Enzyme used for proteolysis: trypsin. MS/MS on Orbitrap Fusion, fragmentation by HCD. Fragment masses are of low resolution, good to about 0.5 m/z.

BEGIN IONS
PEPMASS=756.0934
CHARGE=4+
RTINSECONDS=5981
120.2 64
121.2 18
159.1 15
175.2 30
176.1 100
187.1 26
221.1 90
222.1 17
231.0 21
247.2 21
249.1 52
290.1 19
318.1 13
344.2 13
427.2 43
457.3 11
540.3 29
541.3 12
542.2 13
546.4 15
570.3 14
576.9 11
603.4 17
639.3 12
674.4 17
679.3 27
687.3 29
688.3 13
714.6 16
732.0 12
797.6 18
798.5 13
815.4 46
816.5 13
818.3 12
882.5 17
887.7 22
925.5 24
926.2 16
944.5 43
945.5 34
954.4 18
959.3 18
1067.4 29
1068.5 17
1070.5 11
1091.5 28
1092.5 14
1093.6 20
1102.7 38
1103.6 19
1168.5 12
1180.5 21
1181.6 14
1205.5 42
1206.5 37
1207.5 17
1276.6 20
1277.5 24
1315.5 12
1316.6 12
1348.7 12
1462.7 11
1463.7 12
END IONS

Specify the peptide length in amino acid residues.
It has 26 residues.

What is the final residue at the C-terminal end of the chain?
That is arginine (R).

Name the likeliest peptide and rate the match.
FTLDCTHPVEDGIMDAANFEQFLHDR
Est. probability: 99%

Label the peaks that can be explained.
120.2 = imm. F | 175.2 = y1 | 221.1 = a2 | 231.0 = b2-H2O | 249.1 = b2 | 290.1 = y2 | 344.2 = b3-H2O or y5(2+) | 427.2 = y3 | 540.3 = y4 | 541.3 = y4+i | 546.4 = y8(2+) | 603.4 = y9(2+) | 674.4 = y11(2+) | 687.3 = y5 | 688.3 = y5+i | 732.0 = y12(2+) | 797.6 = y13(2+) | 815.4 = y6 | 816.5 = y6+i | 818.3 = b7 | 882.5 = y15(2+) | 887.7 = y23(3+) | 944.5 = y7 | 1091.5 = y8 | 1092.5 = y8+i | 1093.6 = y19-H2O(2+) | 1102.7 = y19(2+) | 1168.5 = b21(2+) | 1205.5 = y9 | 1206.5 = y9+i | 1276.6 = y10 | 1315.5 = b12 | 1316.6 = b12+i | 1462.7 = y12 | 1463.7 = y12+i

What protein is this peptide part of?
Large ribosomal subunit protein eL22 (rpl22, P50886), residues 21 to 46; it is shared, with other genes numbering 1.